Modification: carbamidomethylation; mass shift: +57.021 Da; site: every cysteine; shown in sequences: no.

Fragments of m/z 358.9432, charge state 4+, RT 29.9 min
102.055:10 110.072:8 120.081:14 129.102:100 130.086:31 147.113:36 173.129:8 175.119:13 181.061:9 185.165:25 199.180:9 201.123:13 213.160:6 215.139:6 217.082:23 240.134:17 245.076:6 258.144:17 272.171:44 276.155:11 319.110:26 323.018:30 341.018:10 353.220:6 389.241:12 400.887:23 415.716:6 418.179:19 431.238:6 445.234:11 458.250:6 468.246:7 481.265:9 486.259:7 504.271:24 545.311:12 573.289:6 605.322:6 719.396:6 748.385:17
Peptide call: VDEKLESKDIEK (prob. 99%)
Mods: none
Molecular formula: C61H105N15O24
Precursor error: -1.4 ppm
Explained intensity: 44%
Backbone bonds with an ion: 8 of 11
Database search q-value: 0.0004
Measured neutral mass: 1431.744 Da
Residues the ladder does not order: D2-E3, L5-E6, S7-K8
Explained peaks:
147.113 → y1
276.155 → y2
389.241 → y3
504.271 → y4
719.396 → y6
481.265 → y8^2
545.311 → y9^2
445.234 → y11^3
129.102 → y1-H2O
130.086 → y1-NH3
258.144 → y2-H2O
486.259 → y4-H2O
415.716 → y7-H2O^2
102.055 → immonium E

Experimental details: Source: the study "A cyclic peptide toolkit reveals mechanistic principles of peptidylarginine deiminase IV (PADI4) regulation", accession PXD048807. The sample was sourced from Mus musculus. Peptides were generated by digestion with trypsin. Recorded with HCD fragmentation (instrument: Q Exactive).